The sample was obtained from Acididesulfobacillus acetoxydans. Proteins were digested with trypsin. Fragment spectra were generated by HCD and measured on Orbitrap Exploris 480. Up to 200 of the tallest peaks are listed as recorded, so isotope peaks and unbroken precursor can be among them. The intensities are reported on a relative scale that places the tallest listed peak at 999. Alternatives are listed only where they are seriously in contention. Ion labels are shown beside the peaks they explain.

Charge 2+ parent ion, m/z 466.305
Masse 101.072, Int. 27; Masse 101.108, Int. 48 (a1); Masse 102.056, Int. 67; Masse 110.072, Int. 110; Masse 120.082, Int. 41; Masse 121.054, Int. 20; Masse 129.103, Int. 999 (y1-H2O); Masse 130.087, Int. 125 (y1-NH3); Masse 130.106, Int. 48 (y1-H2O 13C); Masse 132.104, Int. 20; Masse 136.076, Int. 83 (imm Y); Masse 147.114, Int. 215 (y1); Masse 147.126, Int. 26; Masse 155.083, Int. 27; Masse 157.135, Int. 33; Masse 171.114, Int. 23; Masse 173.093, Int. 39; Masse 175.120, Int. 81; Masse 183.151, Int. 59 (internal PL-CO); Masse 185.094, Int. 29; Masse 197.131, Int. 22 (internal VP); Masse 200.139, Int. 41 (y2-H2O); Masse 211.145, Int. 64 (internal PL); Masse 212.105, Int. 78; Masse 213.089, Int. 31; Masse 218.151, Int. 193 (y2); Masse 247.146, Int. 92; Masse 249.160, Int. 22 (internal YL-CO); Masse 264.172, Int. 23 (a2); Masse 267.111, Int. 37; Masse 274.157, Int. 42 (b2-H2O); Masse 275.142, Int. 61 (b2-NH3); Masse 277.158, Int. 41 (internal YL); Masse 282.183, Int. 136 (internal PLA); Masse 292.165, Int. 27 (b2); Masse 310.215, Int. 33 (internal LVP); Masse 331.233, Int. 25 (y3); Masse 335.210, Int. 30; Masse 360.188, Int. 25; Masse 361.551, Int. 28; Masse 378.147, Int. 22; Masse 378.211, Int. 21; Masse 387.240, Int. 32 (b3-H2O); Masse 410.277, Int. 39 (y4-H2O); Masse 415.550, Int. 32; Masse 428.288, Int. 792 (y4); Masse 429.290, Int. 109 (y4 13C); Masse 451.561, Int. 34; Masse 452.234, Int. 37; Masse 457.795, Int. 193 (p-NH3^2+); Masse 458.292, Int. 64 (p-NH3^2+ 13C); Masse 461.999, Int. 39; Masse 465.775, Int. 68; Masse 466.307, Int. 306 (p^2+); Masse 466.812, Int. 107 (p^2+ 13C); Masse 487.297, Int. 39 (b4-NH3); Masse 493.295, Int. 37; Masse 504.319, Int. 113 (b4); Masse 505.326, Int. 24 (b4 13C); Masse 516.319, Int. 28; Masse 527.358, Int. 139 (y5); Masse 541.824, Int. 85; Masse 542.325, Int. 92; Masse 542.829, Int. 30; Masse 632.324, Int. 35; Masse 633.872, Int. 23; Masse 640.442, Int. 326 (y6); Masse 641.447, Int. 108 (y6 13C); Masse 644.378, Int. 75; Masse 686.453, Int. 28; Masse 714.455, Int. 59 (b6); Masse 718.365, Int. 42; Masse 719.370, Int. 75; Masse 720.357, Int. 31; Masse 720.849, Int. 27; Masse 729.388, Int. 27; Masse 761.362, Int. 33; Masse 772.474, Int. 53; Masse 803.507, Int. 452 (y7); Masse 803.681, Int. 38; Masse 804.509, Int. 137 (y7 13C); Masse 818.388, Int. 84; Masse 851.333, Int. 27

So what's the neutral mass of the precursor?
Multiplying (m/z − 1.00728) by 2 gives a neutral mass of 930.595 Da.

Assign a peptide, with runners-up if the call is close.
KYLVPLAK, probability 99%

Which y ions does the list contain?
y1, y2, y3, y4, y5, y6 and y7.